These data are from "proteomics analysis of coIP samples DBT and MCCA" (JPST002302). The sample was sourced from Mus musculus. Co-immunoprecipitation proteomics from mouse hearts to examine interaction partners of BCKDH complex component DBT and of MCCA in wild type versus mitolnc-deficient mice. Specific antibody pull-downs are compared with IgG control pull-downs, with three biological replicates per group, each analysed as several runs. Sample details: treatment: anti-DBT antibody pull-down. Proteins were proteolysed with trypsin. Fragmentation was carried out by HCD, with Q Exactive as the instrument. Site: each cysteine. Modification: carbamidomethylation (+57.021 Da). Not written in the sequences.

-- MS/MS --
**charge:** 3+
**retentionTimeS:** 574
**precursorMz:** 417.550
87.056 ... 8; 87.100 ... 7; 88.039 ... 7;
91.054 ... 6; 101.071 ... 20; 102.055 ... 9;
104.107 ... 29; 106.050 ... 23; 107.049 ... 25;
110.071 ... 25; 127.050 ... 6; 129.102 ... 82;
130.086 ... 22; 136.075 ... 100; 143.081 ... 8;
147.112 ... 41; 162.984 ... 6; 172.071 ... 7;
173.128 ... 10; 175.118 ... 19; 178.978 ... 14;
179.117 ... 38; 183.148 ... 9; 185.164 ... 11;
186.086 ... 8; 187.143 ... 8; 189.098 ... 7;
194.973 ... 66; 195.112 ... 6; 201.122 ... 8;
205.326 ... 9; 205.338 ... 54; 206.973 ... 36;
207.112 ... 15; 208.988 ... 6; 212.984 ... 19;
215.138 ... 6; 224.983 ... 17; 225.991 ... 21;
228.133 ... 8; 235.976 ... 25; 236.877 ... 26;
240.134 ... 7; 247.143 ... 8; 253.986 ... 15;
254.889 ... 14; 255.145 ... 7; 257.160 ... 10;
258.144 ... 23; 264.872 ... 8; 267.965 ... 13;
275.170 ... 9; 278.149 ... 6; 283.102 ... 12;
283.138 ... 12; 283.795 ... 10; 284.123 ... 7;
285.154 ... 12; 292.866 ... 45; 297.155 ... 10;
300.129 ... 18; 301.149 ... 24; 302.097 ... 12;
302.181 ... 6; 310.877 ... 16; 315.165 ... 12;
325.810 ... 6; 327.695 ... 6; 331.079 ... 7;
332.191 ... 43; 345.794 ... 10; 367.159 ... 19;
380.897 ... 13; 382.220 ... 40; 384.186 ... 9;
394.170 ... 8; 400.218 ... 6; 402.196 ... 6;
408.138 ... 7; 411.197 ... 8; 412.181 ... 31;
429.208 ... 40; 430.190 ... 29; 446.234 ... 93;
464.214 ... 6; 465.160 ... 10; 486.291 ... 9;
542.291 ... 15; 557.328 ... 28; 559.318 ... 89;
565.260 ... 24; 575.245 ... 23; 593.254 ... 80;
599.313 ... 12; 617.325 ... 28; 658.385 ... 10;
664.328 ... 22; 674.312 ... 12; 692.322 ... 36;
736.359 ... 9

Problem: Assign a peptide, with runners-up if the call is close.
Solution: KGDEYVINGQK
Certainty: 99%

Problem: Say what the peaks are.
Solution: 87.056: Imm-N; 88.039: Imm-D; 101.071: Imm-Q; 102.055: Imm-E; 129.102: y1-H2O; 130.086: y1-NH3; 136.075: Imm-Y; 147.112: y1; 257.160: y2-H2O; 258.144: y2-NH3; 275.170: y2; 283.138: b3-H2O; 284.123: b3-NH3; 285.154: internal ING; 300.129: internal NGQ; 301.149: b3; 302.097: internal GDE; 315.165: y3-NH3; 332.191: y3; 402.196: a4; 408.138: internal DEY; 412.181: b4-H2O; 429.208: y4-NH3; 430.190: b4; 446.234: y4; 465.160: internal GDEY; 542.291: y5-NH3; 559.318: y5; 565.260: a5; 575.245: b5-H2O; 593.254: b5; 658.385: y6; 664.328: a6; 674.312: b6-H2O; 692.322: b6

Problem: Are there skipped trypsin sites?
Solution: The number of missed sites is 1: after K1.